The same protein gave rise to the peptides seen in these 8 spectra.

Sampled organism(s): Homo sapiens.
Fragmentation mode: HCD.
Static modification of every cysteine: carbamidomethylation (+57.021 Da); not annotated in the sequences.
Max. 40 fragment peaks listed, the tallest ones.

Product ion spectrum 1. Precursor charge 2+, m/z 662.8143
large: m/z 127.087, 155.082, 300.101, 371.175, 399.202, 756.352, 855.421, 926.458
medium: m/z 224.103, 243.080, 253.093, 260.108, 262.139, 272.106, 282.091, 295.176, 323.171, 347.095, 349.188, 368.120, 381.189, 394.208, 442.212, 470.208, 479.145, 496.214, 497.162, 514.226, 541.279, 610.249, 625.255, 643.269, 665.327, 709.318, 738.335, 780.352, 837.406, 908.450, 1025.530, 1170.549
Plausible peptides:
  [Acetyl]-PCVAVLEDHDK, confident
Peaks accounted for:
- y2, 262.139
- y3, 399.202
- y4, 514.226
- y5, 643.269
- y6, 756.352
- y7, 855.421
- y8, 926.458
- y9, 1025.530
- b2, 300.101
- b4, 470.208
- y3-H2O, 381.189
- y4-H2O, 496.214
- y5-H2O, 625.255
- y6-H2O, 738.335
- y7-H2O, 837.406
- y8-H2O, 908.450
- b2-H2O, 282.091
- a2, 272.106
- a3, 371.175
- a4, 442.212
- internal-DH, 253.093
- internal-CV, 260.108
- internal-DHD, 368.120
- internal-EDHD, 497.162

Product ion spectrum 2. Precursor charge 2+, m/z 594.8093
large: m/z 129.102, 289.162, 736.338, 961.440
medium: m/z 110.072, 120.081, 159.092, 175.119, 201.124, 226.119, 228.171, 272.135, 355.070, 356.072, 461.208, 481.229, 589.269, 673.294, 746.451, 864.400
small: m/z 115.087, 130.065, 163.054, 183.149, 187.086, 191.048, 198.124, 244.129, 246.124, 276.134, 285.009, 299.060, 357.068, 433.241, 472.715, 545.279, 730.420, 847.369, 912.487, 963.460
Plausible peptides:
  VKPQFQGDNR, confident
Peaks accounted for:
- y1, 175.119
- y2, 289.162
- y4, 461.208
- y5, 589.269
- y6, 736.338
- y7, 864.400
- y8, 961.440
- y8++, 481.229
- y9++, 545.279
- b2, 228.171
- y2-NH3, 272.135
- y7-NH3, 847.369
- y8-NH3++, 472.715
- internal-PQ-CO, 198.124
- internal-PQ, 226.119
- internal-QF, 276.134
- internal-PQFQGD, 673.294
- imm(F), 120.081

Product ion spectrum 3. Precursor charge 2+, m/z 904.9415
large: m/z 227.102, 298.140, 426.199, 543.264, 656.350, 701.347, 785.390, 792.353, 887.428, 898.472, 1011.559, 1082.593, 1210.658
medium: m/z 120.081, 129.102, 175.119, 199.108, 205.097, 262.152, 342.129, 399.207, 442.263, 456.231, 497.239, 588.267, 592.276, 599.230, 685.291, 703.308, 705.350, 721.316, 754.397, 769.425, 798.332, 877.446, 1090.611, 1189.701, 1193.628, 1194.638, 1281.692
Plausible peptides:
  DADPEAQALLEISGHSR, confident
Peaks accounted for:
- y1, 175.119
- y2, 262.152
- y3, 399.207
- y4, 456.231
- y5, 543.264
- y6, 656.350
- y7, 785.390
- y8, 898.472
- y9, 1011.559
- y10, 1082.593
- y11, 1210.658
- y12, 1281.692
- y14++, 754.397
- b6, 599.230
- b8, 798.332
- y11-NH3, 1193.628
- internal-PE-CO, 199.108
- internal-PE, 227.102
- internal-PEA, 298.140
- internal-DPE, 342.129
- internal-PEAQ, 426.199
- internal-PEAQA, 497.239
- y11-NH3 isotope, 1194.638

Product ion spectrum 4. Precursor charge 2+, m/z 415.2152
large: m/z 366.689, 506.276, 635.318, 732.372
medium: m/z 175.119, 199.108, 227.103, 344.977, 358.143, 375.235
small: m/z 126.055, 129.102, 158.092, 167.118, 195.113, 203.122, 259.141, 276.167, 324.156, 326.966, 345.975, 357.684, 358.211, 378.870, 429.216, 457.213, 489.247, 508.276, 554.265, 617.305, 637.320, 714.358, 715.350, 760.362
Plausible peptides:
  PPEMVTR, confident
Peaks accounted for:
- y1, 175.119
- y2, 276.167
- y3, 375.235
- y4, 506.276
- y5, 635.318
- y6, 732.372
- y6++, 366.689
- b2, 195.113
- b3, 324.156
- b5, 554.265
- y1-NH3, 158.092
- y2-NH3, 259.141
- y3-NH3, 358.211
- y4-NH3, 489.247
- y5-H2O, 617.305
- y6-H2O, 714.358
- y6-NH3, 715.350
- y6-H2O++, 357.684
- a2, 167.118
- internal-PE-CO, 199.108
- internal-PE, 227.103
- internal-PEM, 358.143
- internal-PEMV, 457.213

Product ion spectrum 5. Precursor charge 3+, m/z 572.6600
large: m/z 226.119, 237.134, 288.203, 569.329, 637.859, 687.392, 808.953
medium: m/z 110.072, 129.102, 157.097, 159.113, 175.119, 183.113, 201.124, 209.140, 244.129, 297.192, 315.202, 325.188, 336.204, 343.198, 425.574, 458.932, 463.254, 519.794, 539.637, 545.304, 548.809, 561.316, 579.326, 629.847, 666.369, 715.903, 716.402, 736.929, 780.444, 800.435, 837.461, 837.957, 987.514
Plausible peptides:
  VGSVVHVLSHRQELR, confident
Peaks accounted for:
- y1, 175.119
- y2, 288.203
- y4, 545.304
- y7++, 463.254
- y8++, 519.794
- y9++, 569.329
- y10++, 637.859
- y11++, 687.392
- y12++, 736.929
- y13++, 780.444
- y14++, 808.953
- y14+++, 539.637
- b2, 157.097
- b3, 244.129
- b4, 343.198
- b6, 579.326
- y14-NH3++, 800.435
- b3-H2O, 226.119
- b4-H2O, 325.188
- b6-H2O, 561.316
- a2, 129.102
- a4, 315.202
- internal-LS-H2O, 183.113
- internal-LS, 201.124
- internal-VH-CO, 209.140
- internal-VH, 237.134
- internal-VVH, 336.204
- imm(H), 110.072

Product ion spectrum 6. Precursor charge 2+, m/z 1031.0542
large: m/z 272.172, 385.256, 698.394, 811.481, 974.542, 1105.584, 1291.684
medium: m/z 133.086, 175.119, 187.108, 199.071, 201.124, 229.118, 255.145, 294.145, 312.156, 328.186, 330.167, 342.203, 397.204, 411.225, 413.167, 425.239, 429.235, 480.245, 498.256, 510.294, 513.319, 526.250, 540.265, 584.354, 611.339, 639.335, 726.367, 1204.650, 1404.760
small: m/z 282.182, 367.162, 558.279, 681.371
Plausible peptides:
  ESILDVLSVMYINAQLPR, confident
Peaks accounted for:
- y1, 175.119
- y2, 272.172
- y3, 385.256
- y4, 513.319
- y5, 584.354
- y6, 698.394
- y7, 811.481
- y8, 974.542
- y9, 1105.584
- y10, 1204.650
- y11, 1291.684
- y12, 1404.760
- b3, 330.167
- b5, 558.279
- y2-NH3, 255.145
- y6-NH3, 681.371
- b2-H2O, 199.071
- b3-H2O, 312.156
- b4-H2O, 425.239
- b5-H2O, 540.265
- b6-H2O, 639.335
- internal-SV, 187.108
- internal-SI, 201.124
- internal-LD, 229.118
- internal-LDV, 328.186
- internal-ILD, 342.203
- internal-SILD, 429.235

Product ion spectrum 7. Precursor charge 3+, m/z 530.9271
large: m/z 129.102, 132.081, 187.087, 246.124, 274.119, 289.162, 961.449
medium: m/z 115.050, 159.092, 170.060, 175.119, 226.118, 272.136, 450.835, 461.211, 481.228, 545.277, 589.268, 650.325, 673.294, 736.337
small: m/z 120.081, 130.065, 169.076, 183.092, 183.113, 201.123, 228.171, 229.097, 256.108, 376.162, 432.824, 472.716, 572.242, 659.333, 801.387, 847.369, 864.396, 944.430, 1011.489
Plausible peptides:
  SWEVKPQFQGDNR, confident
Peaks accounted for:
- y1, 175.119
- y2, 289.162
- y4, 461.211
- y5, 589.268
- y6, 736.337
- y7, 864.396
- y8, 961.449
- y8++, 481.228
- y9++, 545.277
- y11++, 659.333
- b2, 274.119
- y2-NH3, 272.136
- y5-NH3, 572.242
- y7-NH3, 847.369
- y8-NH3, 944.430
- y8-NH3++, 472.716
- y11-H2O++, 650.325
- b2-H2O, 256.108
- a2, 246.124
- internal-PQ, 226.118
- internal-VK, 228.171
- internal-PQFQGD, 673.294
- imm(F), 120.081
- imm(W), 159.092

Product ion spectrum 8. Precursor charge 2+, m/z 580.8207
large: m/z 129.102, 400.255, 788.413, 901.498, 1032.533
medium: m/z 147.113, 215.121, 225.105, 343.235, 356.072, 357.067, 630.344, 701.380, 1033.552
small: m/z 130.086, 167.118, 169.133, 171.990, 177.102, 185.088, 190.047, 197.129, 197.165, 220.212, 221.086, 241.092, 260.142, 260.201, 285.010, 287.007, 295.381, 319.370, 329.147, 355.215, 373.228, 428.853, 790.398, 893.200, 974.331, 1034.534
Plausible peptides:
  KMISATEGPVK, confident
Peaks accounted for:
- y1, 147.113
- y3, 343.235
- y4, 400.255
- y6, 630.344
- y7, 701.380
- y8, 788.413
- y9, 901.498
- y10, 1032.533
- b2, 260.142
- b3, 373.228
- y1-H2O, 129.102
- y1-NH3, 130.086
- b3-H2O, 355.215
- internal-PV-CO, 169.133
- internal-PV, 197.129

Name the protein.
MTOR-associated protein MEAK7 (MEAK7, Q6P9B6).

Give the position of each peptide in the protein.
PPEMVTR (59-65), KMISATEGPVK (112-122), VGSVVHVLSHRQELR (134-148), ESILDVLSVMYINAQLPR (243-260), PCVAVLEDHDK (291-301), SWEVKPQFQGDNR (311-323), VKPQFQGDNR (314-323), DADPEAQALLEISGHSR (428-444).

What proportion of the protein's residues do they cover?
They cover 92 of 456 residues (20%).